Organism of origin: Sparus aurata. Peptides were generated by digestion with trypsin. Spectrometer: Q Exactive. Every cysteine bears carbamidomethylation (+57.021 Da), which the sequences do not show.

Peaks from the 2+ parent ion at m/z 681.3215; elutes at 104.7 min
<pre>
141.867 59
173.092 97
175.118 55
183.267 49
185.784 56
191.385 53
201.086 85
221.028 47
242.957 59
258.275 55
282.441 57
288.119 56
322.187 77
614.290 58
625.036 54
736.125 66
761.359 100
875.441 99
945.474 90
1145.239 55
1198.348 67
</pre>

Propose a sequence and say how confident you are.
1. AESEALFYEFR (prob. 99%)

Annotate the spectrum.
a2 173.092
y1 175.118
b2 201.086
b3 288.119
y2 322.187
y4 614.290
y5 761.359
y7 945.474

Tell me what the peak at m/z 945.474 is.
Ion y7 is the peak at m/z 945.474: the last 7 residues (ALFYEFR), charge 1+.